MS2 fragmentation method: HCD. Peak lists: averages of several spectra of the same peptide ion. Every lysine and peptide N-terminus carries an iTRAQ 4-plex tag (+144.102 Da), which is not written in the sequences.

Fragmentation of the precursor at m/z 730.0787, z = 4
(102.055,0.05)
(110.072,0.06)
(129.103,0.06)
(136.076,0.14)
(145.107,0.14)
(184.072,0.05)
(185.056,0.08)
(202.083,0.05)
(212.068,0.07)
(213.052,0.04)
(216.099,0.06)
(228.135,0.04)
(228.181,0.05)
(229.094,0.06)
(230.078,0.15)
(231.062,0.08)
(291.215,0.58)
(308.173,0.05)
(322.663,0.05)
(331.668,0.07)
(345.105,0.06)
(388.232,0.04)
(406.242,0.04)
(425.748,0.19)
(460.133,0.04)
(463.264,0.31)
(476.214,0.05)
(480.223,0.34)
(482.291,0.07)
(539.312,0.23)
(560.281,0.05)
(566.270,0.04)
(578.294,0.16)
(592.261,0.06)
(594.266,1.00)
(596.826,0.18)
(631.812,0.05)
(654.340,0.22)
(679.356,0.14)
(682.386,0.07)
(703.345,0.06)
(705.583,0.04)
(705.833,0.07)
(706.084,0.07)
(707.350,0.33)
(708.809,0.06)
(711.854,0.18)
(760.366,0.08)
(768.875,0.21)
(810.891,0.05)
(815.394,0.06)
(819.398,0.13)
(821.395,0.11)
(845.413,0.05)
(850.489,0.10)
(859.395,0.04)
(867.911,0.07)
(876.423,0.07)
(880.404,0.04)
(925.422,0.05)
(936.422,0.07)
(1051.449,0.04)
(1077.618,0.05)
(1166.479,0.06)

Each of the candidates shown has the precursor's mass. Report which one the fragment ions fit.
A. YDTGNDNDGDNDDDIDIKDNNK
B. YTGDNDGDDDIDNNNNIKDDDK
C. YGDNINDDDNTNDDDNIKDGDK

Option C, YGDNINDDDNTNDDDNIKDGDK. Count of matched b and y ions: 3 for A, 4 for B and 23 for C.

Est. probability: 0.99
Annotated peaks: Imm-Y at 136.076 | intact tag at 145.107 | internal-DN-CO at 202.083 | internal-NT at 216.099 | internal-NI at 228.135 | internal-DN at 230.078 | internal-DD at 231.062 | y1 at 291.215 | b1 at 308.173 | internal-NDD at 345.105 | y2-H2O at 388.232 | y2 at 406.242 | y5^2 at 425.748 | internal-NDDD at 460.133 | y3 at 463.264 | b3 at 480.223 | y6^2 at 482.291 | y7^2 at 539.312 | y4-H2O at 560.281 | a4 at 566.270 | y4 at 578.294 | b4 at 594.266 | y8^2 at 596.826 | y9^2 at 654.340 | a5 at 679.356 | y10-NH3^2 at 703.345 | b5 at 707.350 | y10^2 at 711.854 | y11-NH3^2 at 760.366 | y11^2 at 768.875 | y12-NH3^2 at 810.891 | y12^2 at 819.398 | b6 at 821.395 | y5 at 850.489 | y13-NH3^2 at 867.911 | y13^2 at 876.423 | y14-NH3^2 at 925.422 | b7 at 936.422 | b8 at 1051.449 | y7 at 1077.618 | b9 at 1166.479